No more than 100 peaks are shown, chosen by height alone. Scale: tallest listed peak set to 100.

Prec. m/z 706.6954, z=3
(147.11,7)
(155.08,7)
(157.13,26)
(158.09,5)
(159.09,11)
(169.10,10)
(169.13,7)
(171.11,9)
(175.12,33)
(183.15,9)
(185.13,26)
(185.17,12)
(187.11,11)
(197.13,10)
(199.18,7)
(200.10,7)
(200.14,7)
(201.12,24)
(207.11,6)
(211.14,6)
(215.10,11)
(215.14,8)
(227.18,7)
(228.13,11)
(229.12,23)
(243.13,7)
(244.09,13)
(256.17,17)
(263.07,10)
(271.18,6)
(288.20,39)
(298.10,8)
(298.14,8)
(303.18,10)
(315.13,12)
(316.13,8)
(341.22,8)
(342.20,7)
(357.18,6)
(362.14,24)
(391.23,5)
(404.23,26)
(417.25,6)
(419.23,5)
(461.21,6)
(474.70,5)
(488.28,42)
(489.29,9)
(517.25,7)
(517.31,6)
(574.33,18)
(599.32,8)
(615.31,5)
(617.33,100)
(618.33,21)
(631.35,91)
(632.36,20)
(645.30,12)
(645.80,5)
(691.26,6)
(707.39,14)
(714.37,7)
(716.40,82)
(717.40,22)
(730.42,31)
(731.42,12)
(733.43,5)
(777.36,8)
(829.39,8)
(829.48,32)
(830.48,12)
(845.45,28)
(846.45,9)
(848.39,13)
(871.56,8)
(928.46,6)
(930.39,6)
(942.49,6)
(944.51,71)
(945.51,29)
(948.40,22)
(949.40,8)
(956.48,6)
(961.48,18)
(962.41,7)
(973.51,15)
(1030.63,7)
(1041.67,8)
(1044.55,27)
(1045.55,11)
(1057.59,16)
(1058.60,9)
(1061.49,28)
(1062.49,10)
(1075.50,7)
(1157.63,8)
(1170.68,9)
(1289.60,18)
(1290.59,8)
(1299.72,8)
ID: VDM[Oxidation]VDDKELIDLVEAEIR
How sure: secure, 99%
Modified residues: oxidation on M3; Elemental formula: C90H152N22O34S; Bonds covered: 15 of 17; Measured neutral mass: 2117.064 Da; Order taken from the database: V1-D2
Peak labels:
175.12 → y1
288.20 → y2
417.25 → y3
488.28 → y4
617.33 → y5
716.40 → y6
829.48 → y7
944.51 → y8
1057.59 → y9
1170.68 → y10
1299.72 → y11
215.10 → b2
362.14 → b3
461.21 → b4
691.26 → b6
948.40 → b8
474.70 → b8^2
1061.49 → b9
1289.60 → b11
645.30 → b11^2
158.09 → y1-NH3
271.18 → y2-NH3
599.32 → y5-H2O
298.14 → b3-CH4SO
930.39 → b8-H2O
187.11 → a2
199.18 → internal-LI-CO
201.12 → internal-ID-CO
215.14 → internal-EL-CO
227.18 → internal-LI
229.12 → internal-ID
243.13 → internal-EL
263.07 → internal-DM[Oxidation]
342.20 → internal-LID
489.29 → y4 M+1
618.33 → y5 M+1
645.80 → b11^2 M+1
717.40 → y6 M+1
830.48 → y7 M+1
945.51 → y8 M+1
949.40 → b8 M+1
1058.60 → y9 M+1
1062.49 → b9 M+1

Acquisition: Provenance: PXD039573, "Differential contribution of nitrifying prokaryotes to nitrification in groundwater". Recorded for this sample: material: groundwater filter biomass (0.2 µm); setting: karstic carbonate rock aquifer groundwater; extract: phenol-chloroform protein extract, in-gel tryptic digest. The digesting enzyme was trypsin. Instrument: Q Exactive HF; fragmentation: HCD.